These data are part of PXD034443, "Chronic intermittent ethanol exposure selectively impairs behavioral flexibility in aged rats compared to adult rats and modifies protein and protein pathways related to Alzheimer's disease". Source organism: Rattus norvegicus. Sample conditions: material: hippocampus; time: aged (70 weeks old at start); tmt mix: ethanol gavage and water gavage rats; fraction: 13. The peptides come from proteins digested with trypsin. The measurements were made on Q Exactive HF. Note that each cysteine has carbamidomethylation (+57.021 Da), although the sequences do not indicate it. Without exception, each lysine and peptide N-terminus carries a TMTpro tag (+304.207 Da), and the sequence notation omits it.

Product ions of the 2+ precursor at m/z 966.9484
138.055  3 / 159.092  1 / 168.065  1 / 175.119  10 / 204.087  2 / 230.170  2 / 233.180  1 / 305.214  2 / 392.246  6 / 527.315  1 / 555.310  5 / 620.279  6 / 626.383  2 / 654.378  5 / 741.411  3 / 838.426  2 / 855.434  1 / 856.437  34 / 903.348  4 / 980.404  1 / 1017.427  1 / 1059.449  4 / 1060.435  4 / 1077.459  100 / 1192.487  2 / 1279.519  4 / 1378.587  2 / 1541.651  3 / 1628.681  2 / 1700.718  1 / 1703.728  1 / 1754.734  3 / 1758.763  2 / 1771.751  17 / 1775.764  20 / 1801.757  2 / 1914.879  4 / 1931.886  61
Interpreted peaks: 175.119 y1 +R, 620.279 y5, 980.404 y9, 1077.459 y10 +P, 1192.487 y11 +D, 1279.519 y12 +S, 1378.587 y13 +V, 1541.651 y14 +Y, 392.246 b1 +S, 555.310 b2 +Y, 654.378 b3 +V, 741.411 b4 +S, 856.437 b5 +D, 1758.763 b14, 1059.449 y10-H2O, 1060.435 y10-NH3, 838.426 b5-H2O, 527.315 a2, 626.383 a3, 159.092 imm W, 305.214 tag ion
Best candidate: SYVSDPGSSESGWDR, 99%
Formula: C76[13C]7H122N20[15N]2O31
Calculated monoisotopic mass: 1931.8822 Da
Explained intensity: 61%
Bonds covered: 8 of 14
Taxon: Rattus norvegicus
Neutral mass: 1931.882 Da
Residues the ladder does not order: G7-E10, S11-D14